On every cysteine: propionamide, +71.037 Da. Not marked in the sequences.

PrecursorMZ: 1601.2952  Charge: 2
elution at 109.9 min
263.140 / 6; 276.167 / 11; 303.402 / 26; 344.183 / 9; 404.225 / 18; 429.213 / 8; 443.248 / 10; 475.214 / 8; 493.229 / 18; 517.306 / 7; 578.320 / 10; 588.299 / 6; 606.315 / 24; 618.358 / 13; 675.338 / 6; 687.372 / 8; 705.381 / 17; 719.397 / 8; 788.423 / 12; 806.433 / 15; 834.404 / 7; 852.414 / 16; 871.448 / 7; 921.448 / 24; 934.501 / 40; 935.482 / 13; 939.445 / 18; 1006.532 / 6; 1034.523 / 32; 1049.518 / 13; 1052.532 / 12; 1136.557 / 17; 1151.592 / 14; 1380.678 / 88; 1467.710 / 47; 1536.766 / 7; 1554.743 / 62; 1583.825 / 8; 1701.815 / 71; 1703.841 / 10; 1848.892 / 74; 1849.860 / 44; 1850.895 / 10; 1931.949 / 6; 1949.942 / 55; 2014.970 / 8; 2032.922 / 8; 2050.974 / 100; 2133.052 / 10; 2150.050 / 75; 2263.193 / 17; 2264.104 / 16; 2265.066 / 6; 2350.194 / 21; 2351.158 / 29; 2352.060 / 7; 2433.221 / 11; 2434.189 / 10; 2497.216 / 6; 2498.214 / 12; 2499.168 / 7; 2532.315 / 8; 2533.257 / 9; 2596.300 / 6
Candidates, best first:
* YVTEIVM(+15.99)SIVTTFFSSPFSDQSTTLQTR, 0.99
PTMs: oxidation on M7
Molecular formula: C143H221N33O48S
Calculated mass: 3200.5587 Da
Precursor error: +5.3 ppm
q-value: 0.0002
Neutral mass: 3200.576 Da
Order taken from the database: Y1-V2, T3-E4, P17-F18, T27-R28
What each peak is:
* 276.167 = y2+
* 404.225 = y3+
* 517.306 = y4+
* 618.358 = y5+
* 719.397 = y6+
* 806.433 = y7+
* 934.501 = y8+
* 1049.518 = y9+
* 1136.557 = y10+
* 1380.678 = y12+
* 1467.710 = y13+
* 1554.743 = y14+
* 1701.815 = y15+
* 1848.892 = y16+
* 1949.942 = y17+
* 2050.974 = y18+
* 2150.050 = y19+
* 2350.194 = y21+
* 2497.216 = y22+
* 2596.300 = y23+
* 263.140 = b2+
* 493.229 = b4+
* 606.315 = b5+
* 705.381 = b6+
* 852.414 = b7+
* 939.445 = b8+
* 1052.532 = b9+
* 1151.592 = b10+
* 788.423 = y7-H2O+
* 1931.949 = y17-H2O+
* 2133.052 = y19-NH3+
* 475.214 = b4-H2O+
* 588.299 = b5-H2O+
* 687.372 = b6-H2O+
* 834.404 = b7-H2O+
* 921.448 = b8-H2O+
* 1034.523 = b9-H2O+
* 578.320 = a5+
* 344.183 = internal TEI
* 443.248 = internal VTEI
* 2498.214 = y22+ M+1

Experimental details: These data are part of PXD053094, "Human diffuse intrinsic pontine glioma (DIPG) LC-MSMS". Sampled organism(s): Homo sapiens. Conditions of this sample: material: anti-Flag immunoprecipitate from whole-cell lysate; extract: Flag affinity pull-down, SDS-PAGE gel bands. Protease: trypsin. The mass spectrometer used was Q Exactive HF, with HCD as the fragmentation method.